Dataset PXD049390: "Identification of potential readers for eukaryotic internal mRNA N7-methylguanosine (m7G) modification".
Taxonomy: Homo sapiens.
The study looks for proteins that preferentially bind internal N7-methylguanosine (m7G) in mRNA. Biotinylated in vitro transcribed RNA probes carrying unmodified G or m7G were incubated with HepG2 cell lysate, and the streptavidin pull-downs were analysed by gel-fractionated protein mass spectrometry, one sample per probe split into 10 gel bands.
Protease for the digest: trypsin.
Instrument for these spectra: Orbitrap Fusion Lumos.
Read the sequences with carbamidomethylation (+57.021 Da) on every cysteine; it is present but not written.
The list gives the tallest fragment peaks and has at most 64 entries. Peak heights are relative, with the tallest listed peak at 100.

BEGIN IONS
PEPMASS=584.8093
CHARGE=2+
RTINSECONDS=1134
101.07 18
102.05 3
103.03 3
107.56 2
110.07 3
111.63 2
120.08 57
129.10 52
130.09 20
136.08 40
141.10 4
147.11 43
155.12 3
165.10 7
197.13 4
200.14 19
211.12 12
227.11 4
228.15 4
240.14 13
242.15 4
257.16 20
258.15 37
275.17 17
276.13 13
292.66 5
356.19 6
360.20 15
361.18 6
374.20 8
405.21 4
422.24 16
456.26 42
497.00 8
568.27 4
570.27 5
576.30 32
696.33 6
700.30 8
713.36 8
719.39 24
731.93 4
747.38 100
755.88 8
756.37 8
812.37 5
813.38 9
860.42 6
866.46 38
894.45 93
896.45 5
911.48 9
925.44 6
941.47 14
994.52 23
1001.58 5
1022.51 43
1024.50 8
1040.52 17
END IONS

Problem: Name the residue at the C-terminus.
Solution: It is lysine (K).

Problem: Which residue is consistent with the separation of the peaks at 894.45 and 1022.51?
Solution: Subtraction gives 128.06, which matches the residue mass of glutamine (Q) (128.06).

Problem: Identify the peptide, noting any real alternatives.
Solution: ARLN[Deamidated]QYFQK [confident]

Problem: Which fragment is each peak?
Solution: 147.11 is y1, 275.17 is y2, 422.24 is y3, 713.36 is y5, 941.47 is y7, 228.15 is b2, 456.26 is b4, 292.66 is b5++, 747.38 is b6, 374.20 is b6++, 894.45 is b7, 1022.51 is b8, 129.10 is y1-H2O, 130.09 is y1-NH3, 257.16 is y2-H2O, 258.15 is y2-NH3, 405.21 is y3-NH3, 568.27 is y4-NH3, 696.33 is y5-NH3, 211.12 is b2-NH3, 719.39 is a6, 866.46 is a7, 994.52 is a8, 576.30 is parent-NH3++, 276.13 is int FQ, 101.07 is immonium Q, 120.08 is immonium F, 136.08 is immonium Y

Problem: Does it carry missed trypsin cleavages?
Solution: 1 missed, following R2.

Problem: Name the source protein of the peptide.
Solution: ATP-dependent RNA helicase A (DHX9, Q08211), residues 183 to 191.

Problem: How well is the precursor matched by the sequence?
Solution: +0.3 ppm, based on a calculated m/z of 584.8091.